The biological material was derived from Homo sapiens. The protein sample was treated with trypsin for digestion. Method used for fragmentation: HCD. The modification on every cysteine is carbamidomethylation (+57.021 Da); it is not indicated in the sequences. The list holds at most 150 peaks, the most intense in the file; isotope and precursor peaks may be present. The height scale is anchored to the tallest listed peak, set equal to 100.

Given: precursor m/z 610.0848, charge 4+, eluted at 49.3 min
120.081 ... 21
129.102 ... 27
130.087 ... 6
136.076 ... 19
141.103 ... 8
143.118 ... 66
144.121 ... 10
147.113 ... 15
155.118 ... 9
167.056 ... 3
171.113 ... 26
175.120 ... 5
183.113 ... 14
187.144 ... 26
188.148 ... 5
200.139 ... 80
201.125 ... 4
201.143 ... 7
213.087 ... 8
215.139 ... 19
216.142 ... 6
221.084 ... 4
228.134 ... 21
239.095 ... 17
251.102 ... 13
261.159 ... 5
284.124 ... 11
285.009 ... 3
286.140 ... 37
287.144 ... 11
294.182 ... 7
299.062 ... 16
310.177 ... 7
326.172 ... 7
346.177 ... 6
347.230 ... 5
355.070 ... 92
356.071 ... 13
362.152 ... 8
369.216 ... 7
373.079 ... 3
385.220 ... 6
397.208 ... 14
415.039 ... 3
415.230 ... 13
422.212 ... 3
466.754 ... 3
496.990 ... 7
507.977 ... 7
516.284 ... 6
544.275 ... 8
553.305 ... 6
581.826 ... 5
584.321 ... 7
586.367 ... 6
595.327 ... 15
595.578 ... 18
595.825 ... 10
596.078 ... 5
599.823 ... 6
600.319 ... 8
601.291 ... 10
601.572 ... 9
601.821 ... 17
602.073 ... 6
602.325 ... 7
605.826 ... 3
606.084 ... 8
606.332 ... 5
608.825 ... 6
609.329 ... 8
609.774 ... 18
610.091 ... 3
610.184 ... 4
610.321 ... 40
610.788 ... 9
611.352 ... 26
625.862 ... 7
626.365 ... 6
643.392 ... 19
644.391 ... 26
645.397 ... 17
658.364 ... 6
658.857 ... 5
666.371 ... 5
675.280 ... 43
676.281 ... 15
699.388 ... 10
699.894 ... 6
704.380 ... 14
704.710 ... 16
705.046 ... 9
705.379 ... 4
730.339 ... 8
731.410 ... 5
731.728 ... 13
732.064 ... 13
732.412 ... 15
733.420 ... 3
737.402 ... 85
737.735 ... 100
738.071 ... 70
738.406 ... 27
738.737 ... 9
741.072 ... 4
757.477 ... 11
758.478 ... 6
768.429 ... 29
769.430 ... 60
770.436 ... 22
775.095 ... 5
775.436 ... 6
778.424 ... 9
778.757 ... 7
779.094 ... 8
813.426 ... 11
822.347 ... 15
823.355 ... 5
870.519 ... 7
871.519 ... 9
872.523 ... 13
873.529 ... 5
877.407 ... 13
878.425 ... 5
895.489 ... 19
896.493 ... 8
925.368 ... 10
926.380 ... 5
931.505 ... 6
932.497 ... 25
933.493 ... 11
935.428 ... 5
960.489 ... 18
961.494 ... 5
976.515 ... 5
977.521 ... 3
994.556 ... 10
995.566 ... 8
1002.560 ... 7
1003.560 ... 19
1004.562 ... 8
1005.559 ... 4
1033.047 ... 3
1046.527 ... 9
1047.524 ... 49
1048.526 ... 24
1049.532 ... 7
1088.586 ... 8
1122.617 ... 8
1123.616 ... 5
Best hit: NIVDRTNNLFKQVYEQKSLK, 99%
Theoretical neutral mass: 2436.3125 Da
Intensity explained: 31%
Bonds covered: 11 of 19
Protein: Transcription initiation factor IIB (GTF2B, Q00403)
Species: Homo sapiens
Measured neutral mass: 2436.310 Da
Order not shown by the fragments: D4-T6, N8-F10, Y14-K17, S18-L19
Explained peaks: 120.08 is Imm-F | 129.10 is y_1-H2O | 130.09 is y_1-NH3 | 136.08 is Imm-Y | 147.11 is y_1 | 200.14 is a_2 | 201.14 is a_2 13C | 228.13 is b_2 | 310.18 is b_3-NH3 | 347.23 is y_3 | 553.31 is y_9-NH3++ | 605.83 is precursor-NH3++++ | 625.86 is y_10++ | 626.37 is y_10++ 13C | 658.36 is b_11++ | 699.39 is b_6 | 704.38 is y_17+++ | 704.71 is y_17+++ 13C | 705.05 is y_17+++ 13C2 | 705.38 is y_17+++ 13C3 | 737.40 is y_18+++ | 737.74 is y_18+++ 13C | 738.07 is y_18+++ 13C2 | 738.41 is y_18+++ 13C3 | 775.10 is y_19+++ | 775.44 is y_19+++ 13C | 813.43 is b_7 | 895.49 is y_7 | 896.49 is y_7 13C | 994.56 is y_8 | 995.57 is y_8 13C | 1122.62 is y_9 | 1123.62 is y_9 13C